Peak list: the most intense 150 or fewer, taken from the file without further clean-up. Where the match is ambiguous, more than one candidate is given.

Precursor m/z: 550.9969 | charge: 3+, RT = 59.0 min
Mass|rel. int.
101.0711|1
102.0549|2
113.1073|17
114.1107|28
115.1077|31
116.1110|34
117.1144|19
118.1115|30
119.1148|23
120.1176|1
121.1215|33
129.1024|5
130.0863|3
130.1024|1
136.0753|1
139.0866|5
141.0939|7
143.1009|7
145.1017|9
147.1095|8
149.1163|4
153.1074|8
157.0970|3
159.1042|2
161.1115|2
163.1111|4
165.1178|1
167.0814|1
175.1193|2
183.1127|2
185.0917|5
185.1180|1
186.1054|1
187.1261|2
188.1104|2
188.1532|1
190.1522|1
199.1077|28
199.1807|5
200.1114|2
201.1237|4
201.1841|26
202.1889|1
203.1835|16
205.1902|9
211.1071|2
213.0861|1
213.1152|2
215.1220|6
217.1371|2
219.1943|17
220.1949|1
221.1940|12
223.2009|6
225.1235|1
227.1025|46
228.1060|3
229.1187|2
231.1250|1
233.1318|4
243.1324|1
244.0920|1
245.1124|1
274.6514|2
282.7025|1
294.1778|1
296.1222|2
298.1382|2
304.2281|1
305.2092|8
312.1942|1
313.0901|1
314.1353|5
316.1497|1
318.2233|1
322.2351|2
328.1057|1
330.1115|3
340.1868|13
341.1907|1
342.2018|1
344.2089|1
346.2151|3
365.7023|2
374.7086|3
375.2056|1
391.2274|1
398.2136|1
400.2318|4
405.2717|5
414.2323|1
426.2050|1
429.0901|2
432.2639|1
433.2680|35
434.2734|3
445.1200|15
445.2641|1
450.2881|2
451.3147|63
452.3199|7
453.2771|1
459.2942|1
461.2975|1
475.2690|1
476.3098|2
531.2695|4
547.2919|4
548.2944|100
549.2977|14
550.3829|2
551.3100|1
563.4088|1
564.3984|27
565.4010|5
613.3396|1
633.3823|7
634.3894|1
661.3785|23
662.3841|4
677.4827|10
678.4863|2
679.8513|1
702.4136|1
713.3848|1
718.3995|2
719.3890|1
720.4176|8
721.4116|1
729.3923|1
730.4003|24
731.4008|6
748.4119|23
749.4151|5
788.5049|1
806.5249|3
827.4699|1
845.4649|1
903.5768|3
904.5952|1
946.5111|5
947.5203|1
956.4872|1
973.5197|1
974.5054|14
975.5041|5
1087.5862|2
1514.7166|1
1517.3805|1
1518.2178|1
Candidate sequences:
- (+304.21)-QDLSPELLK(+304.21) | probable
Formula: C60[13C]14H127N17[15N]2O22 | Error: -7.5 ppm | Cleavages seen: 8 of 8 | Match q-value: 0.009 | Measured neutral mass: 1649.969 Da
Ion assignments: 548.2944: b2; 451.3147: y1; 227.1025: int. PE; 433.2680: b1; 116.1110: reporter; 121.1215: reporter; 115.1077: reporter; 118.1115: reporter; 199.1077: int. PE-CO; 114.1107: reporter; 564.3984: y2; 730.4003: b4-H2O; 119.1148: reporter; 661.3785: b3; 748.4119: b4; 117.1144: reporter; 113.1073: reporter; 974.5054: b6; 549.2977: b2 isotope; 340.1868: int. PEL; 677.4827: y3; 305.2092: whole tag; 720.4176: a4; 633.3823: a3; 452.3199: y1 isotope; 731.4008: b4-H2O isotope; 946.5111: a6; 749.4151: b4 isotope; 975.5041: b6 isotope; 314.1353: int. SPE; 405.2717: a1; 185.0917: int. SP; 565.4010: y2 isotope; 201.1237: int. LS; 531.2695: b2-NH3; 662.3841: b3 isotope; 157.0970: int. SP-CO; 228.1060: int. PE isotope; 903.5768: y5; 806.5249: y4; 434.2734: b1 isotope; 102.0549: immonium E; 678.4863: y3 isotope; 200.1114: int. PE-CO isotope; 298.1382: int. DLS-H2O; 183.1127: int. LS-H2O; 229.1187: int. DL; 1087.5862: b7; 296.1222: int. SPE-H2O; 947.5203: a6 isotope; 167.0814: int. SP-H2O; 316.1497: int. DLS; 341.1907: int. PEL isotope; 788.5049: y4-H2O; 721.4116: a4 isotope; 956.4872: b6-H2O; 101.0711: immonium Q; 904.5952: y5 isotope; 634.3894: a3 isotope; 282.7025: y2^2+; 243.1324: int. EL; 845.4649: b5; 225.1235: int. EL-H2O; 120.1176: reporter

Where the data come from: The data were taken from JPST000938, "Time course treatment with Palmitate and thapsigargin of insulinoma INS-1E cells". Source organism: Rattus rattus. Sample conditions: material: INS-1E insulinoma cells; strain: INS-1E. The protein sample was treated with trypsin for digestion. Instrument: LTQ Orbitrap Velos; fragmentation: HCD.